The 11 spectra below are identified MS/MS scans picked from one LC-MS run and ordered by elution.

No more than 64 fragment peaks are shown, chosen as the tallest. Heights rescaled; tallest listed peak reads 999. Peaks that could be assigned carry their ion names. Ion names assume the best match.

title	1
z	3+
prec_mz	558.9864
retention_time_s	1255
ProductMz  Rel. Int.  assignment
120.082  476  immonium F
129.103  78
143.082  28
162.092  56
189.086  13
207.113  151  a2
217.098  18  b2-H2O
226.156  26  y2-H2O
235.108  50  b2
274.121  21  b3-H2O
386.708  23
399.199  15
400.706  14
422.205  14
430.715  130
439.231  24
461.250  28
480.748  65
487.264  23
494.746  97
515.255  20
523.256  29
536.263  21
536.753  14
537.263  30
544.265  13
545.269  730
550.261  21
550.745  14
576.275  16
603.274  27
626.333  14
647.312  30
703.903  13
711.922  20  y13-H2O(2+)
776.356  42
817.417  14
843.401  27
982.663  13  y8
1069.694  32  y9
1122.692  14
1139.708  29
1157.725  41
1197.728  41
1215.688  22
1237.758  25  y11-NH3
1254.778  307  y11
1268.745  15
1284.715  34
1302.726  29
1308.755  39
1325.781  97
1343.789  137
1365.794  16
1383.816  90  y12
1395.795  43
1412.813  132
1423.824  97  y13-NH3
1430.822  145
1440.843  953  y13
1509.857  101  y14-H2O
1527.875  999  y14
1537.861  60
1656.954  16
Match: FSGEGQSLRKKGRKP (fairly high, 90%)
Theoretical neutral mass: 1673.9325 Da

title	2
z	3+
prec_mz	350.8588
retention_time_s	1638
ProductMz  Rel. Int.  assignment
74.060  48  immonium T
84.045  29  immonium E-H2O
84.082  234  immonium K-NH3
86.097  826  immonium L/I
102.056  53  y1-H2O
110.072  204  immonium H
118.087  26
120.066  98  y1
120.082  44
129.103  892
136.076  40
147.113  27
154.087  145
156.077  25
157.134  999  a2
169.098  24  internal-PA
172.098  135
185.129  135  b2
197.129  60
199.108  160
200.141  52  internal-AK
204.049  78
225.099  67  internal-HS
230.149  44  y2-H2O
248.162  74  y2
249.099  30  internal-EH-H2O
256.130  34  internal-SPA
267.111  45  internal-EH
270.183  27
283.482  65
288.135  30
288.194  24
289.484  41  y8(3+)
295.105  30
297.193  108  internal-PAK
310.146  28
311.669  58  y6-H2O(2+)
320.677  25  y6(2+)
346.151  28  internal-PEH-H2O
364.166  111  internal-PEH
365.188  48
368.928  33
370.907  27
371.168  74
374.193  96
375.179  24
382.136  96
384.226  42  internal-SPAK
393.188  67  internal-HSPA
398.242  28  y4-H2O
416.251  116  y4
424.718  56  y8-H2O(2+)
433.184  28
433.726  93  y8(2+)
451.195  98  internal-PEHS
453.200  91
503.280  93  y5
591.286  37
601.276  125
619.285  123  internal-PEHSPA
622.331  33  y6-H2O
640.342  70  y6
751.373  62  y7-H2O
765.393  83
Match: ALPEHSPAKT (high, 99%)
Theoretical neutral mass: 1049.5506 Da

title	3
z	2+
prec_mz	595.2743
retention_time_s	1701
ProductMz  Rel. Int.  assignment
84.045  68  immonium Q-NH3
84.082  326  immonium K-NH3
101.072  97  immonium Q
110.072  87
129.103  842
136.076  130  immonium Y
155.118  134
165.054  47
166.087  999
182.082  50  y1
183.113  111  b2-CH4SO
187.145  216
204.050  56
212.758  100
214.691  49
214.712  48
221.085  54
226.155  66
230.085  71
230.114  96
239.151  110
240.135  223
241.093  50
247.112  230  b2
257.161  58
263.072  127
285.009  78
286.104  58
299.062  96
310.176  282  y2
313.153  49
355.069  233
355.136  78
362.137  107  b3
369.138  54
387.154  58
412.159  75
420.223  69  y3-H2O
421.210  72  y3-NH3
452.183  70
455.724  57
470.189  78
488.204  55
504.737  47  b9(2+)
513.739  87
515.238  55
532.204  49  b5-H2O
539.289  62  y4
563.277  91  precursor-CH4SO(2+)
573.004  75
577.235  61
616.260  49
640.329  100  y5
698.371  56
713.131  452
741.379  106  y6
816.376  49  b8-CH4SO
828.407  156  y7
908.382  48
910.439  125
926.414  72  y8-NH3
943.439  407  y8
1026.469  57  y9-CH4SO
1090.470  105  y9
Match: VM(ox)DSTTTQKY (high, 99%)
Theoretical neutral mass: 1188.5333 Da

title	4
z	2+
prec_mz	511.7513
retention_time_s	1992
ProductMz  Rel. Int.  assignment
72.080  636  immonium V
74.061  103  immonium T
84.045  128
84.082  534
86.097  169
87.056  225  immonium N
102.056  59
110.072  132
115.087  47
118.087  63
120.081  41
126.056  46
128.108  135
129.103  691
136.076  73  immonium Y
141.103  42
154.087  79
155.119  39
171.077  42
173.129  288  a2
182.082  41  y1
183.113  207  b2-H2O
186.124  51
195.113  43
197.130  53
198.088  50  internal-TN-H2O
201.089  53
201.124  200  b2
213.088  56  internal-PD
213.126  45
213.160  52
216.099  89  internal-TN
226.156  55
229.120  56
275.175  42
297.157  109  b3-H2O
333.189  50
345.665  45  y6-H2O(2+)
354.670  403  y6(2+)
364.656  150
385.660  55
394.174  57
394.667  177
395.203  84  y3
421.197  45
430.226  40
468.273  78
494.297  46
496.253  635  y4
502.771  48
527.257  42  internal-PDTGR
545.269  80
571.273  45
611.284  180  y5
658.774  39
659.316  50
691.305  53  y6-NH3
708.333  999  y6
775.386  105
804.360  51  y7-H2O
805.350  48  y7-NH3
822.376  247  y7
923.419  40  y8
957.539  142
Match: VTNPDTGRY (high, 99%)
Theoretical neutral mass: 1021.4829 Da

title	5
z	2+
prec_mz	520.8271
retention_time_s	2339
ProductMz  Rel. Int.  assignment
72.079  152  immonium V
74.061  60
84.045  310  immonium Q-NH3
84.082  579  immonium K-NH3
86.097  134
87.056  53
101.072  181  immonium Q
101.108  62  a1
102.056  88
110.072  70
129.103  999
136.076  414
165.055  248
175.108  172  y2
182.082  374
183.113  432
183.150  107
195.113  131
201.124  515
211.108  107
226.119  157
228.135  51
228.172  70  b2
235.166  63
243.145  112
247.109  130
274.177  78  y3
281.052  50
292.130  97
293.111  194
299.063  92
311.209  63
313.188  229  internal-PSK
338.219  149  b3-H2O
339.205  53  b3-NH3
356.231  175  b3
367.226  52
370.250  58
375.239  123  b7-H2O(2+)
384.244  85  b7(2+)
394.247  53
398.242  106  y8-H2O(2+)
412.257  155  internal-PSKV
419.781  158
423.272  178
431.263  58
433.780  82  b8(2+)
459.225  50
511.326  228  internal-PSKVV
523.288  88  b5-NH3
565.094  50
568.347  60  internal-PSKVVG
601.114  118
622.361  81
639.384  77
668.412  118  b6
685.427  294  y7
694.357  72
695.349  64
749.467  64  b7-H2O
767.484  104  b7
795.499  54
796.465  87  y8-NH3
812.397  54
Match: KVQPSKVVGV (high, 99%)
Theoretical neutral mass: 1039.6390 Da

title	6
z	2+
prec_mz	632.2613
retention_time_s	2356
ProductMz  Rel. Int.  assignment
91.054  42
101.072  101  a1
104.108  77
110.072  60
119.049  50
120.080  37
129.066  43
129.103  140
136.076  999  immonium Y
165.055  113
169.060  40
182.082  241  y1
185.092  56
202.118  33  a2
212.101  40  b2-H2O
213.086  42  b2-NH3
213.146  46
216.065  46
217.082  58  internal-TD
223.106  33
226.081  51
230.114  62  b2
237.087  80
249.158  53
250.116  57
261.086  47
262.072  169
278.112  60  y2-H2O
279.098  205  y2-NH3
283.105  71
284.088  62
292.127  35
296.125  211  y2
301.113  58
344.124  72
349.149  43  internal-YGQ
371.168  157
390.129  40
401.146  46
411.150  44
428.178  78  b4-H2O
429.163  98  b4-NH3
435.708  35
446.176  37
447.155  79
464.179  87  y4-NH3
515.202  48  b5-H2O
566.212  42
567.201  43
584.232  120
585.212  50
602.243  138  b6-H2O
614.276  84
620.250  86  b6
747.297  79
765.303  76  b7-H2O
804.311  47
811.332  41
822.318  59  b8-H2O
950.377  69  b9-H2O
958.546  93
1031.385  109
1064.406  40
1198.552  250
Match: QTTDSSYGQNY (fairly high, 90%)
Theoretical neutral mass: 1262.5051 Da

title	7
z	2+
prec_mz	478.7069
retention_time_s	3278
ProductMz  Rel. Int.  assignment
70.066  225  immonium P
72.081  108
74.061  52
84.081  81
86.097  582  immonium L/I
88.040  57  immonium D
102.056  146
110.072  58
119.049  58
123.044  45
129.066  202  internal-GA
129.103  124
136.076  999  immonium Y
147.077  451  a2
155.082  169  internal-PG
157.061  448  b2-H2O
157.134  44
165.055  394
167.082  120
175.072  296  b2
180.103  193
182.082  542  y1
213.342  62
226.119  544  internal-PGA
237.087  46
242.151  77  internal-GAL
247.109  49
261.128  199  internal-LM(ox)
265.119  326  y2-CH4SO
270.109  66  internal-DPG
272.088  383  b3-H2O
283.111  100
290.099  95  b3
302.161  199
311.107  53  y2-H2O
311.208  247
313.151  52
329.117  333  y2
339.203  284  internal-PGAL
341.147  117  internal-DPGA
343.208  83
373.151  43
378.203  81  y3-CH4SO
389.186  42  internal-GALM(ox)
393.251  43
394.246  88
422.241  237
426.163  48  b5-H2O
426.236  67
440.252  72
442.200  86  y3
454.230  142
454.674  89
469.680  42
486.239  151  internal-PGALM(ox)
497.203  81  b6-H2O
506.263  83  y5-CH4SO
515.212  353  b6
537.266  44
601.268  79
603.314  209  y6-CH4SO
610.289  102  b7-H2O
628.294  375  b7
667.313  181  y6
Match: SSDPGALM(ox)Y (high, 99%)
Theoretical neutral mass: 955.3957 Da

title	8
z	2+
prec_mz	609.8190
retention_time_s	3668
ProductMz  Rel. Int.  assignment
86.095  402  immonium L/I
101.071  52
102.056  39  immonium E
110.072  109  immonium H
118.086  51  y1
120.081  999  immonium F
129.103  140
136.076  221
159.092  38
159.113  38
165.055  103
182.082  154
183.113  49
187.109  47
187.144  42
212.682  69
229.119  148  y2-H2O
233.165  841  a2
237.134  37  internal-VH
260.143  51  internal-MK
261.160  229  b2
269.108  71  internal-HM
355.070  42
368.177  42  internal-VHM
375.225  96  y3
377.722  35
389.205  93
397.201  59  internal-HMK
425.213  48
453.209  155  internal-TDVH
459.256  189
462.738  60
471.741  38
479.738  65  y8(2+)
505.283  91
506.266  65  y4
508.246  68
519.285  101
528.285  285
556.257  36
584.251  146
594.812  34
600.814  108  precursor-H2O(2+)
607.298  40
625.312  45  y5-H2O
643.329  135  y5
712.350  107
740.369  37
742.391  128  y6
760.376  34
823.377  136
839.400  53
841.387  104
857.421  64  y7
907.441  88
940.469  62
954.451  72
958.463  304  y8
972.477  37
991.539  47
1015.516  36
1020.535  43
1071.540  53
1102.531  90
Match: FLTDVHMKEV (fairly high, 90%)
Theoretical neutral mass: 1217.6114 Da

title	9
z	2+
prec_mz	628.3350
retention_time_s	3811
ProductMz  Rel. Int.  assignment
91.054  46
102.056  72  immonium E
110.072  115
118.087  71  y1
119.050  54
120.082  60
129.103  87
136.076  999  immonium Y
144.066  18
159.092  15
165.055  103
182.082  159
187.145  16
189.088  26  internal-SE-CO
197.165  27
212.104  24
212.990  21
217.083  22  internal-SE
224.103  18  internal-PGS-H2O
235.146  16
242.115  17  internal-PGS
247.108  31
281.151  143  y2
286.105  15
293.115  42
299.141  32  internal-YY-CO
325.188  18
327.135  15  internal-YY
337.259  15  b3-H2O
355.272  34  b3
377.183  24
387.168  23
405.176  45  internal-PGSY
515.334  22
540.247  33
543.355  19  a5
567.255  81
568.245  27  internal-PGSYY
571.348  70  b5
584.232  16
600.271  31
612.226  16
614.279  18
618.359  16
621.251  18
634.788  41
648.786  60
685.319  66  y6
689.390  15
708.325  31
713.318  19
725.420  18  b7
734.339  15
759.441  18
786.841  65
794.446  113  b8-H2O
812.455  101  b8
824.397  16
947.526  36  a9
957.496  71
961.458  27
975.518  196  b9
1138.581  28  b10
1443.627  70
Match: KIISEPGSYYV (high, 99%)
Theoretical neutral mass: 1254.6496 Da

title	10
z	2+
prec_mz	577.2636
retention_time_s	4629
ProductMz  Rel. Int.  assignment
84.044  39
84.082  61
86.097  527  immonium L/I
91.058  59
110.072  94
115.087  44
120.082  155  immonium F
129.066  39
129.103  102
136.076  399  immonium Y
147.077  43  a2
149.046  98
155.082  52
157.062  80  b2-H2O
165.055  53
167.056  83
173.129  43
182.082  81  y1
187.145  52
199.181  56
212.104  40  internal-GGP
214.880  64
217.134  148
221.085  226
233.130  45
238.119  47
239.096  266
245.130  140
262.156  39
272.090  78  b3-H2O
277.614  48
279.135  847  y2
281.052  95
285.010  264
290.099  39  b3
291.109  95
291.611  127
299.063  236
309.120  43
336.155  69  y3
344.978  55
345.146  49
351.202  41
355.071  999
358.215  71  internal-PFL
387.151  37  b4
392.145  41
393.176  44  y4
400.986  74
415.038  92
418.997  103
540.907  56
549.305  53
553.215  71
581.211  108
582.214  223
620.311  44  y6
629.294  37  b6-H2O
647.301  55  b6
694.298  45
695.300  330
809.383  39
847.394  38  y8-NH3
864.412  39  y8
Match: SSDPFLNGGPY (high, 99%)
Theoretical neutral mass: 1152.5088 Da

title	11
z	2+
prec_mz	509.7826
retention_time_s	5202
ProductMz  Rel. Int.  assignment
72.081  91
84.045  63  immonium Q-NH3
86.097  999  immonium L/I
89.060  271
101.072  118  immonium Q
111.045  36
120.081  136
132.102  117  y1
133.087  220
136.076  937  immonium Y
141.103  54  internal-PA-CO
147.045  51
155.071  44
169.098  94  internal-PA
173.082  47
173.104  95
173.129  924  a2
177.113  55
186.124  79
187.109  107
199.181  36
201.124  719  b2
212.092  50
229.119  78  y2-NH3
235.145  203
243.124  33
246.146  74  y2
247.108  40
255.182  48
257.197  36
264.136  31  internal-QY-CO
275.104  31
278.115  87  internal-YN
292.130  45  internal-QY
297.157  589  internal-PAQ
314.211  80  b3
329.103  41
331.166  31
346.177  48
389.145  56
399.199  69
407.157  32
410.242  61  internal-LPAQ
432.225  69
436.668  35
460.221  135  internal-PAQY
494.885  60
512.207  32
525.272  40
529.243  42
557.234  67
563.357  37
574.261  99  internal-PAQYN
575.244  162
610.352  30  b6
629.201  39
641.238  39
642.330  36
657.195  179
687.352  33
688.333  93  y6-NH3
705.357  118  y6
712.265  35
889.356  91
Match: SLLPAQYNL (high, 98%)
Theoretical neutral mass: 1017.5495 Da

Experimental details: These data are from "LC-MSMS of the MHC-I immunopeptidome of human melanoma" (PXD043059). Species: Homo sapiens. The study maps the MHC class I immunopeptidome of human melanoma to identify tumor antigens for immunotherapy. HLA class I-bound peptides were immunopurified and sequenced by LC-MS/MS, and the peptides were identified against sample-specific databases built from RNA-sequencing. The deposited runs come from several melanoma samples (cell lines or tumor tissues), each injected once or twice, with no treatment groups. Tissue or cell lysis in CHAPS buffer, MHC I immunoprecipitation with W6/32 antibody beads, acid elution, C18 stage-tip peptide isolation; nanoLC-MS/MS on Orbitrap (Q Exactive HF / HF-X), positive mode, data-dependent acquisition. The sample: extract: MHC class I immunoprecipitated peptides. Keep in mind that nobody digested this sample with a protease before measuring it.